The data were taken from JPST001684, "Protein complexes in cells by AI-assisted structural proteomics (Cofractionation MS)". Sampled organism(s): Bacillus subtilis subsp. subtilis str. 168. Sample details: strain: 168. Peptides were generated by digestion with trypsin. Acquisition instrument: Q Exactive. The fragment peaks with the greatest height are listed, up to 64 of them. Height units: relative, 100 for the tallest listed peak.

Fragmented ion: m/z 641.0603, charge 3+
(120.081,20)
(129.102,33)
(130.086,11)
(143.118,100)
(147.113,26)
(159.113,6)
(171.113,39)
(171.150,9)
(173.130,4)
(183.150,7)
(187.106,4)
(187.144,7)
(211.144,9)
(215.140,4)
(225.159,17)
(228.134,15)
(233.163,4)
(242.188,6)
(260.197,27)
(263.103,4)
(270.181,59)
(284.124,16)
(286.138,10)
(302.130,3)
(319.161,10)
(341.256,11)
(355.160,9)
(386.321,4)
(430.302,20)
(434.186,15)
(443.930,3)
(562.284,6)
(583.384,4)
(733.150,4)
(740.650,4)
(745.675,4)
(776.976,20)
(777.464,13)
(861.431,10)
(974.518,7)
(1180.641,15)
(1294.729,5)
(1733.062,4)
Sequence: LGVVPILRAGLGMVDGILK, probability 0.90
Calculated monoisotopic mass: 1920.1594 Da
Explained intensity: 62%
Bonds covered: 6 of 18
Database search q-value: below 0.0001
Order not shown by the fragments: L1-G2, V4-D15
Peaks accounted for: a2 at 143.118, b3 at 270.181, b2 at 171.113, y1-H2O at 129.102, y2 at 260.197, y1 at 147.113, y4 at 430.302, int. GLG at 228.134, y1-NH3 at 130.086, int. DGI at 286.138, int. PI at 211.144, int. PI-CO at 183.150, y3^2 at 187.144, a3 at 242.188, y17-H2O at 1733.062